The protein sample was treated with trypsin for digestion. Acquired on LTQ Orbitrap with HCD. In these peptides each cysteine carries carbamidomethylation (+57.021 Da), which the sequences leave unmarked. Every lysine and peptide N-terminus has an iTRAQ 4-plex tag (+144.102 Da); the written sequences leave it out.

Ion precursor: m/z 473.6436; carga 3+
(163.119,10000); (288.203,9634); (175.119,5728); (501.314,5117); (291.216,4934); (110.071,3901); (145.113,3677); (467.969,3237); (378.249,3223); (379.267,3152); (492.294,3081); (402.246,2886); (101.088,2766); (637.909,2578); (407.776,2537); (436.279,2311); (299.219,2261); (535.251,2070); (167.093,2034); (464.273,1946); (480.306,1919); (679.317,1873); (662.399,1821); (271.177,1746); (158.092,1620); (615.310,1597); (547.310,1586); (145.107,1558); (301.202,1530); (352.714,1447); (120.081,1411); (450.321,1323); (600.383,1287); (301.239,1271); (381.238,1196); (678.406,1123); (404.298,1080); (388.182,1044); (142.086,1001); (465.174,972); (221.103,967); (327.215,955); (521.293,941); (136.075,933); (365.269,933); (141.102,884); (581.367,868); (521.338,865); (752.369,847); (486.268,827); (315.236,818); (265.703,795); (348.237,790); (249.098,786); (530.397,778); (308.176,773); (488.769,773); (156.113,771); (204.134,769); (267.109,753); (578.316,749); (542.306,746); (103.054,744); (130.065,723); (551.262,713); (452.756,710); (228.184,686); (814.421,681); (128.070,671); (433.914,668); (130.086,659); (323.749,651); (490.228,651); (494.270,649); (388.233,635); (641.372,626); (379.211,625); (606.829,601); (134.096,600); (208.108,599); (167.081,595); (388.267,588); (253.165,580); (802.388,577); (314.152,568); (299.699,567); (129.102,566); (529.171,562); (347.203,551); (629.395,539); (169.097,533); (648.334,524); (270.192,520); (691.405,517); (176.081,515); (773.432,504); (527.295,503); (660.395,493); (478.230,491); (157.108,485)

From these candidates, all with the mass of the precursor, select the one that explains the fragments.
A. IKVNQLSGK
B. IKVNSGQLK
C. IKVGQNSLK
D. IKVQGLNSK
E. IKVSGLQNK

D: IKVQGLNSK. Series b and y, matched ions: 7 for A, 6 for B, 7 for C, 11 for D and 5 for E.

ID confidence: fairly confident
Peak annotations:
| m/z | ion |
|---|---|
| 265.70 | b2++ |
| 291.22 | y1 |
| 315.24 | b3++ |
| 378.25 | y2 |
| 379.27 | b4++ |
| 407.78 | b5++ |
| 467.97 | precursor-NH3+++ |
| 492.29 | y3 |
| 521.34 | b7++ |
| 530.40 | b2 |
| 581.37 | y8++ |
| 662.40 | y5 |
| 773.43 | y6-NH3 |